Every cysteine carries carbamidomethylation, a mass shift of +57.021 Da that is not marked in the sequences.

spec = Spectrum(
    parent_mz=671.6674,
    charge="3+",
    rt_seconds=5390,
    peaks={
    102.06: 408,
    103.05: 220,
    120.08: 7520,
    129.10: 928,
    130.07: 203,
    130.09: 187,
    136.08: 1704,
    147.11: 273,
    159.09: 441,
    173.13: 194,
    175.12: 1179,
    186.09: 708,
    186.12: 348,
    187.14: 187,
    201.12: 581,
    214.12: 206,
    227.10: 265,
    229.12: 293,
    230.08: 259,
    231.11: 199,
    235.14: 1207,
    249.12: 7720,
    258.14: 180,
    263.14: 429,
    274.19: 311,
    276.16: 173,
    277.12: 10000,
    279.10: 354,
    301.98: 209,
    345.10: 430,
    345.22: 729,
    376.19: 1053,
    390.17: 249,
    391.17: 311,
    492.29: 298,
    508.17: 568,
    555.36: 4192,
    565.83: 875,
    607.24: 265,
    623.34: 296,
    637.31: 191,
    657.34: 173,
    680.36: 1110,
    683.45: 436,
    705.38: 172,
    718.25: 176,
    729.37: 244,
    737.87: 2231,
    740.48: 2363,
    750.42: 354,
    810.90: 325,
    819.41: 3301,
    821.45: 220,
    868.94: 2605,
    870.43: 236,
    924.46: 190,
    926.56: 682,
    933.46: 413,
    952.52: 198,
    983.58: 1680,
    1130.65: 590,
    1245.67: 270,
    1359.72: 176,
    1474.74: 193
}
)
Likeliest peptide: FEVYDNDFGWGKPIAVR (99%)
Modified residues: none | Precursor mass error: +0.6 ppm | Bonds covered: 15 of 16
Peak identities: 175.12 [y1], 274.19 [y2], 345.22 [y3], 555.36 [y5], 683.45 [y6], 740.48 [y7], 926.56 [y8], 983.58 [y9], 492.29 [y9++], 1130.65 [y10], 565.83 [y10++], 1245.67 [y11], 623.34 [y11++], 1359.72 [y12], 680.36 [y12++], 1474.74 [y13], 737.87 [y13++], 819.41 [y14++], 868.94 [y15++], 933.46 [y16++], 277.12 [b2], 376.19 [b3], 729.37 [y13-NH3++], 810.90 [y14-NH3++], 924.46 [y16-H2O++], 249.12 [a2], 186.12 [internal GK], 201.12 [internal EV-CO], 229.12 [internal EV], 230.08 [internal DN], 235.14 [internal VY-CO], 263.14 [internal VY], 279.10 [internal YD], 345.10 [internal DND], 508.17 [internal YDND], 102.06 [Imm-E], 120.08 [Imm-F], 136.08 [Imm-Y], 159.09 [Imm-W]

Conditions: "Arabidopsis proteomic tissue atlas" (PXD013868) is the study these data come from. The material is from Arabidopsis thaliana. Experimental condition: strain: Columbia-0; genotype: wild type. Cleaved with trypsin. The peptide ions were fragmented by HCD; the mass spectrometer was Q Exactive HF.